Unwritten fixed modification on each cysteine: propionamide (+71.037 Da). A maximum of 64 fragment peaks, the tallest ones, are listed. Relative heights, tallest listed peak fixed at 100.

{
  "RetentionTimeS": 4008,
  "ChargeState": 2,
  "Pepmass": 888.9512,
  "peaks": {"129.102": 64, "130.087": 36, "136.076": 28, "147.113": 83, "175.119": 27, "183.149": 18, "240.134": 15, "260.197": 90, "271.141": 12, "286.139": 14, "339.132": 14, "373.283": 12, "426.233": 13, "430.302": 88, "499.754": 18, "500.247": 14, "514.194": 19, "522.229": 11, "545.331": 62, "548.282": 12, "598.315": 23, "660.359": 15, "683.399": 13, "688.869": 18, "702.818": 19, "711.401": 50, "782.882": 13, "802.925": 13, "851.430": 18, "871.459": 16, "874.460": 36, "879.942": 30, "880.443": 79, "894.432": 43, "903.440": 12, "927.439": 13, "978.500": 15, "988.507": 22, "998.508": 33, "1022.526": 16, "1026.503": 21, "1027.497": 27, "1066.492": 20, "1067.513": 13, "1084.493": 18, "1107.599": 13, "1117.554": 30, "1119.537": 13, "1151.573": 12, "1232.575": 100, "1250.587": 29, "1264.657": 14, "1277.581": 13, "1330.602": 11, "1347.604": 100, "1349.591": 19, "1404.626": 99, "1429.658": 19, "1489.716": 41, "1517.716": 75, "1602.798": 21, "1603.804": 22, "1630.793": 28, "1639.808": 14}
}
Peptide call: RGPCIIYNEDN[Deamidated]GIIK
Posterior probability: 99%
Matched intensity: 67% | Backbone bonds with an ion: 10 of 14 | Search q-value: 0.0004 | Organism: Homo sapiens | Precursor neutral mass: 1775.888 Da
What each peak is:
| m/z | ion |
|---|---|
| 129.102 | y1-H2O |
| 130.087 | y1-NH3 |
| 136.076 | imm(Y) |
| 147.113 | y1 |
| 260.197 | y2 |
| 286.139 | N[Deamidated]GI internal |
| 373.283 | y3 |
| 430.302 | y4 |
| 545.331 | y5 |
| 598.315 | b5 |
| 660.359 | y6 |
| 702.818 | b12(2+) |
| 711.401 | b6 |
| 874.460 | b7 |
| 879.942 | parent-H2O(2+) |
| 880.443 | parent-NH3(2+) |
| 903.440 | y8 |
| 988.507 | b8 |
| 1117.554 | b9 |
| 1232.575 | b10 |
| 1347.604 | b11 |
| 1404.626 | b12 |
| 1489.716 | a13 |
| 1517.716 | b13 |
| 1602.798 | y14-H2O |
| 1603.804 | y14-H2O isotope |
| 1630.793 | b14 |

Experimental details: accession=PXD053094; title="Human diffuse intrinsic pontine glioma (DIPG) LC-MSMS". The sample was taken from Homo sapiens. Sample details: material: anti-Flag immunoprecipitate from whole-cell lysate; extract: Flag affinity pull-down, SDS-PAGE gel bands. Digest: trypsin. Acquisition: HCD on Q Exactive HF.